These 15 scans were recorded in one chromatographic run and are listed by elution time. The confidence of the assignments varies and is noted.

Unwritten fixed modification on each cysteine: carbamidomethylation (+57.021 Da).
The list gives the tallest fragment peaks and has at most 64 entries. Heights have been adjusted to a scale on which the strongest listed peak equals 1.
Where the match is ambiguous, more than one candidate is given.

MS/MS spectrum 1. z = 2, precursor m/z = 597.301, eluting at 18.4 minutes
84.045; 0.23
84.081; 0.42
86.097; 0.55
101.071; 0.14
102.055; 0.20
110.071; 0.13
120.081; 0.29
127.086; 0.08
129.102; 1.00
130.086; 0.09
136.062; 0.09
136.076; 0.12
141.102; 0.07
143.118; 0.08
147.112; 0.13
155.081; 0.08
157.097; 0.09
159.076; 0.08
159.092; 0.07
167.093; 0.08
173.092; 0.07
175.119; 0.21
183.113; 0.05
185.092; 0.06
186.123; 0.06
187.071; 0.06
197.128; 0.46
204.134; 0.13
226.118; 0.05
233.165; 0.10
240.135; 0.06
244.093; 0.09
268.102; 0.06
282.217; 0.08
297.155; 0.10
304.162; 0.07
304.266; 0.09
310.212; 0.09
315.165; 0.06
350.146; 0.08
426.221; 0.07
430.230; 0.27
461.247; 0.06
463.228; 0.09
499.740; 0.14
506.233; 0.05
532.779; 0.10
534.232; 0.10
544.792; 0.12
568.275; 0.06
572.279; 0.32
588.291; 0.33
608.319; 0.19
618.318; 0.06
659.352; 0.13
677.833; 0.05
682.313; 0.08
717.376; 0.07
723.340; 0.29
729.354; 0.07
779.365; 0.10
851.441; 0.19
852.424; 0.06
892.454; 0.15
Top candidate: EGGVKDFASQR - almost certain, 98%
Bonds covered: 8 of 10
Residues the ladder does not order: A8-Q10
Explained peaks: 175.119: y1; 461.247: y4; 608.319: y5; 723.340: y6; 851.441: y7; 426.221: y7^2+; 532.779: y10^2+; 187.071: b2; 244.093: b3; 568.275: b6-H2O; 102.055: a1; 159.076: a2; 588.291: precursor-H2O^2+; 84.045: imm(E-H2O); 84.081: imm(K-NH3); 101.071: imm(Q); 120.081: imm(F)

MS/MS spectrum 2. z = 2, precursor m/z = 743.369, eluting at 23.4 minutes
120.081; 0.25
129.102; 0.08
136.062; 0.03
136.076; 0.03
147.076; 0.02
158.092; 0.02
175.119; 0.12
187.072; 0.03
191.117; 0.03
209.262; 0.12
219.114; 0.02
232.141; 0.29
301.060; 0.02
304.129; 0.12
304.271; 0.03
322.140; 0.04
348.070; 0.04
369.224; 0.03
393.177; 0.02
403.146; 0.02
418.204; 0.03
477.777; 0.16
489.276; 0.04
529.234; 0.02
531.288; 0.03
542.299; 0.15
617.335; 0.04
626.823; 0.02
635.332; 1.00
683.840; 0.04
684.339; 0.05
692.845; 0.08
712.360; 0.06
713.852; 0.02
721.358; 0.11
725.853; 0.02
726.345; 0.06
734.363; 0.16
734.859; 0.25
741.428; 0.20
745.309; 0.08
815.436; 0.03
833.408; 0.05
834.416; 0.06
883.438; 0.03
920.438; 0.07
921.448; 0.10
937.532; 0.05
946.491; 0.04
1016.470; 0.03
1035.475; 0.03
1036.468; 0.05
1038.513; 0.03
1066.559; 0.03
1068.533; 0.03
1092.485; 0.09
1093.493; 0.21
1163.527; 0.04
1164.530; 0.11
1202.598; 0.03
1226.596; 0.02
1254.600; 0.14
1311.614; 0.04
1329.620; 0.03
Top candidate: no confident match

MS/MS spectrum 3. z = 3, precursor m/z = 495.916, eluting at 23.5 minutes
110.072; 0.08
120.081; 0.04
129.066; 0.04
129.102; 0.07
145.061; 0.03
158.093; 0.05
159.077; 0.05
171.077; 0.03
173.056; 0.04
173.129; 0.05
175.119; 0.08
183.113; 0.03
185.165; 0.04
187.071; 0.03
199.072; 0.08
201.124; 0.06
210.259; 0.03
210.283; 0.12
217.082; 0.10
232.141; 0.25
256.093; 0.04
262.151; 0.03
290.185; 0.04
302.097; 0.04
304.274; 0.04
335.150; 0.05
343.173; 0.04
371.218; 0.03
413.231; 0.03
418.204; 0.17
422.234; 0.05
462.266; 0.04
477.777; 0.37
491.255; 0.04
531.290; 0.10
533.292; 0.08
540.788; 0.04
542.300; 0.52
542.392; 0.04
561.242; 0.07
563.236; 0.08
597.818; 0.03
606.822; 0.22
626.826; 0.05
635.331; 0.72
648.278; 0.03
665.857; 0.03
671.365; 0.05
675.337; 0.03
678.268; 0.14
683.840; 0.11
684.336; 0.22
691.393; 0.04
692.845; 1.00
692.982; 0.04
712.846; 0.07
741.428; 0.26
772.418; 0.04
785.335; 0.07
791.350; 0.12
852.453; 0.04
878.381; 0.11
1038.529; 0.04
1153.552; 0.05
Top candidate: no reliable match

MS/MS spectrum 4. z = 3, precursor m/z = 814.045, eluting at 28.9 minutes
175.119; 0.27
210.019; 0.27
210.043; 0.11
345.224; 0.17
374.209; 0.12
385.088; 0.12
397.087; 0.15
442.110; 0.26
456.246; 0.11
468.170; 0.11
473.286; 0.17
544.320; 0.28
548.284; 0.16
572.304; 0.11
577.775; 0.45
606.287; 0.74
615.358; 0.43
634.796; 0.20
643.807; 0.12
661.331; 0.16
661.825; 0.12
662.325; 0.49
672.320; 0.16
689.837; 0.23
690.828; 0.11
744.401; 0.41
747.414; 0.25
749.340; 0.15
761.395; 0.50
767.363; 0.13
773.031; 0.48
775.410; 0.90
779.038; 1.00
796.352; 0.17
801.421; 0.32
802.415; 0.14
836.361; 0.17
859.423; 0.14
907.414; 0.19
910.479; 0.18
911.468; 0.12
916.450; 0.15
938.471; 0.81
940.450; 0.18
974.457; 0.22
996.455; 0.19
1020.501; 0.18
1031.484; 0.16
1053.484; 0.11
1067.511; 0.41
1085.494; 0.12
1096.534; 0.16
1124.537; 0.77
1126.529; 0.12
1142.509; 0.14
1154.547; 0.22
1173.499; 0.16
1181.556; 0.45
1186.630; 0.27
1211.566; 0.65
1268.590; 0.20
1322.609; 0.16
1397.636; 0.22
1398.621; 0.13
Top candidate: unassigned

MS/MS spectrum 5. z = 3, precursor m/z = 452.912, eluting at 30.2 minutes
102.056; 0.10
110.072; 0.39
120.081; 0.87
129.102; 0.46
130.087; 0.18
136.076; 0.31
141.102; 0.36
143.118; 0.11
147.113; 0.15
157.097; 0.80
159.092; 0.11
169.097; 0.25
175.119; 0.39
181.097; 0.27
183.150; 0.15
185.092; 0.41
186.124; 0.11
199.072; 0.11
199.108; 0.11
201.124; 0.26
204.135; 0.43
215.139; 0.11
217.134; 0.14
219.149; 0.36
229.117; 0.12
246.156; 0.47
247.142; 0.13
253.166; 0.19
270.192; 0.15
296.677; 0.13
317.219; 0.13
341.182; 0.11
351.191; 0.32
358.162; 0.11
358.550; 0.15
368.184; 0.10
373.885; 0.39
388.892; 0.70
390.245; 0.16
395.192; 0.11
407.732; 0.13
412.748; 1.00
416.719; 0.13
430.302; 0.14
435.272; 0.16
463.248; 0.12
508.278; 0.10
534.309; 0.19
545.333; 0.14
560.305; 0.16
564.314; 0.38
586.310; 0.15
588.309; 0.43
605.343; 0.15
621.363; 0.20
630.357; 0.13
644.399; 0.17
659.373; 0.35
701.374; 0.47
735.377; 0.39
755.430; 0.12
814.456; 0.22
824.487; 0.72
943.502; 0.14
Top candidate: no reliable match

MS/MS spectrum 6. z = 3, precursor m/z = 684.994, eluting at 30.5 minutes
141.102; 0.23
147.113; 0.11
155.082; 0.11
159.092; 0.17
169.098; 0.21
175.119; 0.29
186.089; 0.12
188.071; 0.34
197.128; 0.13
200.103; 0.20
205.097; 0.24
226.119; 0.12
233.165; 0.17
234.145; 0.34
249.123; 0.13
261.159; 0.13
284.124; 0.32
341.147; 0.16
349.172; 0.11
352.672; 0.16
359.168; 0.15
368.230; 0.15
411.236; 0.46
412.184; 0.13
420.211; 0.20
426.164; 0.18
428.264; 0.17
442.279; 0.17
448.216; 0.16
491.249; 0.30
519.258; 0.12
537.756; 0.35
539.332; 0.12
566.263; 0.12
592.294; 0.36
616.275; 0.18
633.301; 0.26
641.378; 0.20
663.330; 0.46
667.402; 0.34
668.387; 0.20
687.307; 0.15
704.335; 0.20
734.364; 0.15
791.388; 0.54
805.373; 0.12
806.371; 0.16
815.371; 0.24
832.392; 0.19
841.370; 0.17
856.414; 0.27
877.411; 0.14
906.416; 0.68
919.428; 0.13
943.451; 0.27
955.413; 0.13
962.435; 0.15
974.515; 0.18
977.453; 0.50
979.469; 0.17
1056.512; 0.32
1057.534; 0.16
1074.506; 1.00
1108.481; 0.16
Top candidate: no peptide assigned

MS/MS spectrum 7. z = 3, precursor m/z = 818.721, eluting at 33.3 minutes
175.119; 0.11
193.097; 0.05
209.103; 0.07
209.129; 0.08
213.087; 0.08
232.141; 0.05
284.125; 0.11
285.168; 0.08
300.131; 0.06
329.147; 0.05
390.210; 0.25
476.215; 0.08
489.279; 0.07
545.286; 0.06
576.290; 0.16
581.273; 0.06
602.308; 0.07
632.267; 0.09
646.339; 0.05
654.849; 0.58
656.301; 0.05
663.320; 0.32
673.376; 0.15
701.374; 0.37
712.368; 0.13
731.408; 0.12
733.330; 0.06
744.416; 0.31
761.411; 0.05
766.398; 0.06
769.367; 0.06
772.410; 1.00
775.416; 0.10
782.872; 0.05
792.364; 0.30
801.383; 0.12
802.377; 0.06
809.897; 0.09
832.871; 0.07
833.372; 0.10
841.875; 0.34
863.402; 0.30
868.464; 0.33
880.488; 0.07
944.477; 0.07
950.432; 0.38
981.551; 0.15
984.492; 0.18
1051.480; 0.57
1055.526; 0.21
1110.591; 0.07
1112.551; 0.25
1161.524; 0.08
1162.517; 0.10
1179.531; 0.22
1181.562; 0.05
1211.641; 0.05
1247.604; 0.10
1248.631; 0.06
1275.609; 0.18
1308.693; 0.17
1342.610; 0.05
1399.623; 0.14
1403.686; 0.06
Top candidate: RQPYGVAPNAGYQTSAESWGTGR as its M+1 isotope - highly likely, 90%
Bonds covered: 17 of 22
Residues the ladder does not order: R1-Q2, P3-Y4, P8-A10, G20-T21
Explained peaks: 175.119: y1; 232.141: y2; 390.210: y4; 576.290: y5; 663.320: y6; 792.364: y7; 863.402: y8; 950.432: y9; 1051.480: y10; 1179.531: y11; 1342.610: y12; 1399.623: y13; 285.168: b2; 545.286: b4; 602.308: b5; 701.374: b6; 772.410: b7; 1161.524: y11-H2O; 1162.517: y11-NH3; 581.273: y11-H2O^2+; 832.871: y16-NH3^2+; 673.376: a6; 744.416: a7; 833.372: y16-NH3^2+ M+1

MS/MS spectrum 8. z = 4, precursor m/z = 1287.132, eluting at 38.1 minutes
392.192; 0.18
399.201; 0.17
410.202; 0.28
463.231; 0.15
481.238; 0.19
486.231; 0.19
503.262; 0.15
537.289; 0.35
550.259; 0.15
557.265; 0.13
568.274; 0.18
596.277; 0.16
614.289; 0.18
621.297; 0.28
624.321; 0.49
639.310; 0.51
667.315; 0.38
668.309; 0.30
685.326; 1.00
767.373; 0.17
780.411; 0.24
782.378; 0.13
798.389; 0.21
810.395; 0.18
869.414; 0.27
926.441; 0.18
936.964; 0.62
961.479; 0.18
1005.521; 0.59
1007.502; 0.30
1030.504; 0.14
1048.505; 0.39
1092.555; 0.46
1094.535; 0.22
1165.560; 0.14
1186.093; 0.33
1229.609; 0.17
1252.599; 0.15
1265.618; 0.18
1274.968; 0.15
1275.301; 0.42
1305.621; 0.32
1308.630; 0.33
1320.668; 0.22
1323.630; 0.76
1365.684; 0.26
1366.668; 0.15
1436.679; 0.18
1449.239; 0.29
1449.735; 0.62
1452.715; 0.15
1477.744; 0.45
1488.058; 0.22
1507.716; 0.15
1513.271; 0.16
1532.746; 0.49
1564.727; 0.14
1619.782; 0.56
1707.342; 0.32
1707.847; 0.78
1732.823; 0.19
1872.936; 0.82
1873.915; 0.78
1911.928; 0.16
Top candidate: not identified

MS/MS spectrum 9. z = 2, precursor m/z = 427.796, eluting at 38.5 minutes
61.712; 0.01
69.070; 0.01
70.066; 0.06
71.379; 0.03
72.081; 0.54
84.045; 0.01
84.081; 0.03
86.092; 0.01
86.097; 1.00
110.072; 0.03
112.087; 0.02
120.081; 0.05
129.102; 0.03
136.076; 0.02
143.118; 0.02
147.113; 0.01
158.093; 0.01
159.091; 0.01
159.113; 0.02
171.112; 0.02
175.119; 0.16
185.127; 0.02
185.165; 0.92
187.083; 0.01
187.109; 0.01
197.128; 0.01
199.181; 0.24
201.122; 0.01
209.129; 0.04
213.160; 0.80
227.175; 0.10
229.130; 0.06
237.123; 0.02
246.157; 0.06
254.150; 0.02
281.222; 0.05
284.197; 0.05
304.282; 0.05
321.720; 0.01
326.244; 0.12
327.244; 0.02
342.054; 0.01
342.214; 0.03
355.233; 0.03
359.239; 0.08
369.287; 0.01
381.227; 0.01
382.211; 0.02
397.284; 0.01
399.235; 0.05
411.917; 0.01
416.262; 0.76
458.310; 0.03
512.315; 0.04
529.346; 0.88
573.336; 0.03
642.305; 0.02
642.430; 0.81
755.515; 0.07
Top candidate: VLILGLAR - almost certain, 98%
Bonds covered: 7 of 7
Residues the ladder does not order: none
Explained peaks: 175.119: y1; 246.157: y2; 359.239: y3; 416.262: y4; 529.346: y5; 642.430: y6; 321.720: y6^2+; 755.515: y7; 213.160: b2; 326.244: b3; 158.093: y1-NH3; 229.130: y2-NH3; 342.214: y3-NH3; 399.235: y4-NH3; 512.315: y5-NH3; 185.165: a2; 143.118: internal-LG-CO; 171.112: internal-LG; 185.127: internal-LA; 199.181: internal-LI-CO; 227.175: internal-LI; 284.197: internal-ILG; 355.233: internal-LGLA; 397.284: internal-LILG; 72.081: imm(V); 86.097: imm(L/I); 112.087: imm(R-NH3)

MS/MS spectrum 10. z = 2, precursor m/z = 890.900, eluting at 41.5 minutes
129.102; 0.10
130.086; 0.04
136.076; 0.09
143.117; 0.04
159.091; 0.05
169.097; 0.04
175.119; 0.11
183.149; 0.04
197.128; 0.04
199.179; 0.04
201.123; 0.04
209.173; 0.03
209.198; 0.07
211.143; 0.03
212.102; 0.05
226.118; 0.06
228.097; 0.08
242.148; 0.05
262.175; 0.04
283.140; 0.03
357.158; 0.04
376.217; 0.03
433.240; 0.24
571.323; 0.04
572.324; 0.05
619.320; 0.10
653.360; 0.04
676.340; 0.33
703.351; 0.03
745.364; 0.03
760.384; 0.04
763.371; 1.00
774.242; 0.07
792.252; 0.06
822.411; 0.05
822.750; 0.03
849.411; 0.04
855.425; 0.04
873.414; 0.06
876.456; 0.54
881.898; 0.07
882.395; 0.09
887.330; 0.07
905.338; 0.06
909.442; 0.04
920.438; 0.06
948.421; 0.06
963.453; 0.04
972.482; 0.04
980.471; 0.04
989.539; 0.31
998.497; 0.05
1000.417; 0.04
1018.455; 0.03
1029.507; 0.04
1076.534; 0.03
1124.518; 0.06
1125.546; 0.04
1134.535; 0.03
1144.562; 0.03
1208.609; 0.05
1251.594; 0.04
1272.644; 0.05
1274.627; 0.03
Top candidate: none found

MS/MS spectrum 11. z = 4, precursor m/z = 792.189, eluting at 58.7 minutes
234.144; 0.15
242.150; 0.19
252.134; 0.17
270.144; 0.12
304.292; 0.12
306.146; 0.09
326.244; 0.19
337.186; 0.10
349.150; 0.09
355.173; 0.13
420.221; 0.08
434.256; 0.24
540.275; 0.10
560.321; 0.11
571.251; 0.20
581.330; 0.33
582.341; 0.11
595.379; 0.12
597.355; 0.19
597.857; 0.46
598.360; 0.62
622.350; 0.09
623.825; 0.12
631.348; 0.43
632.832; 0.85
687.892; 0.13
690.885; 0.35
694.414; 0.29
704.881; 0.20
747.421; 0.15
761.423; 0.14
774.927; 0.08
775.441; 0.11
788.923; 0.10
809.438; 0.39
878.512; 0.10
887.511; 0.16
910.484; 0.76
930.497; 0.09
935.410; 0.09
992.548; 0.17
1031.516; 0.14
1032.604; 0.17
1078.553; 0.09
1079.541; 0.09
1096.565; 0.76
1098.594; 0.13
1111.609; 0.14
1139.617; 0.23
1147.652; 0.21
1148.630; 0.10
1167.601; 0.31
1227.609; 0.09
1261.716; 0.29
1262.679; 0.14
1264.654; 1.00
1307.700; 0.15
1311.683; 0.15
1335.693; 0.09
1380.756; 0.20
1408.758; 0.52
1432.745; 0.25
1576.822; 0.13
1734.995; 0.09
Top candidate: unknown

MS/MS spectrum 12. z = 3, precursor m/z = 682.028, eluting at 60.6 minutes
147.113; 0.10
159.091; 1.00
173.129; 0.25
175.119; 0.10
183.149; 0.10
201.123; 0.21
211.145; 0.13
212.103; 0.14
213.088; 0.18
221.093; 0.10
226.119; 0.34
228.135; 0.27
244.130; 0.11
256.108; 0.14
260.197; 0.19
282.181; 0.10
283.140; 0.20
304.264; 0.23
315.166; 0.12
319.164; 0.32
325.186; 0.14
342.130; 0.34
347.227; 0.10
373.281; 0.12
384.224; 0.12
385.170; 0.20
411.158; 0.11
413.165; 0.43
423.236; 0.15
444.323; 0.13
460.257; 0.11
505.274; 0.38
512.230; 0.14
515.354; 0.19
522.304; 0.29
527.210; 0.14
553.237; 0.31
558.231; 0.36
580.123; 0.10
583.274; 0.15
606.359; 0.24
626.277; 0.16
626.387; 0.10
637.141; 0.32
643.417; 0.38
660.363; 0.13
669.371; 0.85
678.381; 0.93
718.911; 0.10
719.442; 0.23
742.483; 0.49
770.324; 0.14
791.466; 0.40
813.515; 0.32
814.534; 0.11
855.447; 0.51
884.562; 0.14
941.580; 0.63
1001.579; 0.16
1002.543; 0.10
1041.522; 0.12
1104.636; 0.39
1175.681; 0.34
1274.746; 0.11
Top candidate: unassigned
A peptide near this m/z would explain some peaks: LPIAPNIPANWWFVTFR, charge 3, m/z 681.37; its peaks: 175.119: y1; 211.145: b2; 423.236: y3; 522.304: y4; 606.359: b6; 669.371: y5; 719.442: b7; 855.447: y6; 1001.579: b10

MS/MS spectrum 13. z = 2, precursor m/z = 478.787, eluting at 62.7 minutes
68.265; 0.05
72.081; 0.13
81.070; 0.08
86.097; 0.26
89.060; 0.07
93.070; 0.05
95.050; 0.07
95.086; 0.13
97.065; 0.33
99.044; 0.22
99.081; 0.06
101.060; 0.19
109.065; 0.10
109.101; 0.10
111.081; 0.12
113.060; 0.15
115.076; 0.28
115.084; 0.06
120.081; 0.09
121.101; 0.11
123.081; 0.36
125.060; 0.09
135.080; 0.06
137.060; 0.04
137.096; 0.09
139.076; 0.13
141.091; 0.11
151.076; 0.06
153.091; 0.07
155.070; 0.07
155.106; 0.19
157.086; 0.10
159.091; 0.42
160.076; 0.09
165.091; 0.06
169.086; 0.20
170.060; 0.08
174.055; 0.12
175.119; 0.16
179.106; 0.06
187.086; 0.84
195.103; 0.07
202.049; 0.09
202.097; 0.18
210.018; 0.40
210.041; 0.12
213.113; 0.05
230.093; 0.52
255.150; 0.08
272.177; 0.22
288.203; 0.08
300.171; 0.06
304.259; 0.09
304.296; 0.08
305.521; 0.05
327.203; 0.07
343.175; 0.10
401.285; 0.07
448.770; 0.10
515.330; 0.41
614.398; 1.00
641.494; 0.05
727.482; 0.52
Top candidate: no reliable match

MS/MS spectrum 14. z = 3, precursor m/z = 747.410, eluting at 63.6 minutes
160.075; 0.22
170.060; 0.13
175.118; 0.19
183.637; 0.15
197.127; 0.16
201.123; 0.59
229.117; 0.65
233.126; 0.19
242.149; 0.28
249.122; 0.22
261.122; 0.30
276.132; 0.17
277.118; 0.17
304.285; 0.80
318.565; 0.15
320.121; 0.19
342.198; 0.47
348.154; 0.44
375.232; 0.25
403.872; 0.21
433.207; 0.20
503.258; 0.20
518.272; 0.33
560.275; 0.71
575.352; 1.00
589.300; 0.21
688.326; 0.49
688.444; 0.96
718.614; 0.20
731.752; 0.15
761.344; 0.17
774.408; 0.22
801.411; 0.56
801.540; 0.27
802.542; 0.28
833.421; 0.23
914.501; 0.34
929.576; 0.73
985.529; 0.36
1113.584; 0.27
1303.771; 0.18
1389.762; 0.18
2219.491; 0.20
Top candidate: no confident match

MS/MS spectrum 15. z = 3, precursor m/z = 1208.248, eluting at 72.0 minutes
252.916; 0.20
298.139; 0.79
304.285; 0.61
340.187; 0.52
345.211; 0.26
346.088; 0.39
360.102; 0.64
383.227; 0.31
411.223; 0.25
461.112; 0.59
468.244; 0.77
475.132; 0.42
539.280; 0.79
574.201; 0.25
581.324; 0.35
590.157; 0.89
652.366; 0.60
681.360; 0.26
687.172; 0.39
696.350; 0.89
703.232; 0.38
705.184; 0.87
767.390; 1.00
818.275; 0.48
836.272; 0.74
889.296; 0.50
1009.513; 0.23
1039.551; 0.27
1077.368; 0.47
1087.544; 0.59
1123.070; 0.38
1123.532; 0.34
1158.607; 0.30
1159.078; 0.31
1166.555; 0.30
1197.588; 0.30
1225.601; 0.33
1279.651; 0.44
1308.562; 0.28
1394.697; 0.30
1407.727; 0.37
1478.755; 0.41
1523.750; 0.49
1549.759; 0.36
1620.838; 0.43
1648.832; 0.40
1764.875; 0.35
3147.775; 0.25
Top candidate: APEIQIDPNLVQEAERELQAAVSTAIDDDDEDL - highly likely, 90%
Bonds covered: 9 of 32
Residues the ladder does not order: A1-E3, P8-Q19, V22-I26, D27-L33
Explained peaks: 836.272: y7; 298.139: b3; 411.223: b4; 539.280: b5; 652.366: b6; 767.390: b7; 1087.544: b19^2+; 1123.070: b20^2+; 1158.607: b21^2+; 703.232: y6-H2O; 818.275: y7-H2O; 383.227: a4; 340.187: internal-PEI; 346.088: internal-DDD; 360.102: internal-DDE; 461.112: internal-DDDD; 468.244: internal-PEIQ; 475.132: internal-DDDE; 581.324: internal-PEIQI; 696.350: internal-PEIQID

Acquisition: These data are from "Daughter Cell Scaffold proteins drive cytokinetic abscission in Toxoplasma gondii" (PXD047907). Sample organism: Toxoplasma gondii GT1. Conditions of this sample: material: tachyzoites. The digesting enzyme was trypsin. Spectra from Q Exactive.